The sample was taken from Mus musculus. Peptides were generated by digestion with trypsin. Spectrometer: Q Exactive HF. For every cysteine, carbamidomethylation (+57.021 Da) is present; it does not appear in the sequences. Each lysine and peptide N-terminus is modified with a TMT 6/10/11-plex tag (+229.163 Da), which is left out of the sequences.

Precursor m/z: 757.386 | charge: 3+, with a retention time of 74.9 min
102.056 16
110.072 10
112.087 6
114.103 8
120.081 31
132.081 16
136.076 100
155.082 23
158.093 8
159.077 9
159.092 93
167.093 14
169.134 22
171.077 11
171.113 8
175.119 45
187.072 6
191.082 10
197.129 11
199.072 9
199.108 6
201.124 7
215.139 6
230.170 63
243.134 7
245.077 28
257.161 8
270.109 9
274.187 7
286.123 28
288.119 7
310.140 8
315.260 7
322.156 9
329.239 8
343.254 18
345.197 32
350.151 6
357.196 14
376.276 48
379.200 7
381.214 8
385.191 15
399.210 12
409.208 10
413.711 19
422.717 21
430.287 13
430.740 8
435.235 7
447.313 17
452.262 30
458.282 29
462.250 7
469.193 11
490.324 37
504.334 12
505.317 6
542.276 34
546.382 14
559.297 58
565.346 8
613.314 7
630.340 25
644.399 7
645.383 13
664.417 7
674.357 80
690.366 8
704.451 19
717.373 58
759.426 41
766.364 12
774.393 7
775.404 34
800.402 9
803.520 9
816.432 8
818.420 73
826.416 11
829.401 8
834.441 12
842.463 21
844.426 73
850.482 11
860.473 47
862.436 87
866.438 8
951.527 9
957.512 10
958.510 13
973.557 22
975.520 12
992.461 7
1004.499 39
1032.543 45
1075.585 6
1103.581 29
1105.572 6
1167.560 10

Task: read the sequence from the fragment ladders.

The 3+ precursor ion, m/z 757.386, has neutral mass 2269.136 Da.

The y series goes from the C-terminus, and its starting value is water plus a proton (19.018):
y1 175.119: +156.101 = R
y2 274.187: +99.068 = V
y4 462.250: +188.063 = possibly G + M, or S + T (order not shown)
y5 559.297: +97.047 = P
y6 630.340: +71.043 = A
y7 717.373: +87.033 = S
y8 818.420: +101.047 = T
y9 1004.499: +186.079 = W
y10 1167.560: +163.061 = Y
End of the y ladder to MH+: 1102.58 = an open gap

b ladder from the N-terminus, baseline proton = 1.007:
b1 345.197: +344.190 = D with the terminal +229.16
b2 458.282: +113.085 = L/I
b4 674.357: +216.075 = possibly D + T, or E + S (order not shown)
b5 775.404: +101.047 = T
b6 862.436: +87.032 = S
b7 975.520: +113.084 = L/I
b8 1032.543: +57.023 = G
b9 1103.581: +71.038 = A

Result: DL(216.075 Da)TSLGAYWTSAP(188.063 Da)VR, incomplete where a mass is shown. Read L as L or I.

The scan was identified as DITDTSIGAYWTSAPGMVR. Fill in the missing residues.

Gap 216.075 -> TD (216.075)
Gap 188.063 -> GM (188.062)
The peptide's calculated mass is 2269.125 Da.

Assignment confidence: confident, 99%
Explained peaks: 112.087 (R-NH3 immonium); 136.076 (Y immonium); 155.082 (int PG); 158.093 (y1-NH3); 159.077 (int SA); 159.092 (W immonium); 171.113 (int IG); 175.119 (y1); 197.129 (int IT-H2O); 201.124 (int SI); 215.139 (int IT); 230.170 (tag ion); 257.161 (y2-NH3); 274.187 (y2); 286.123 (int PGM); 322.156 (int YW-CO); 345.197 (b1); 350.151 (int YW); 385.191 (int PGMV); 430.287 (a2); 458.282 (b2); 462.250 (y4); 542.276 (y5-NH3); 559.297 (y5); 613.314 (y6-NH3); 630.340 (y6); 674.357 (b4); 717.373 (y7); 775.404 (b5); 800.402 (y8-H2O); 818.420 (y8); 834.441 (a6); 844.426 (b6-H2O); 862.436 (b6); 957.512 (b7-H2O); 975.520 (b7); 1004.499 (y9); 1032.543 (b8); 1075.585 (a9); 1103.581 (b9); 1167.560 (y10)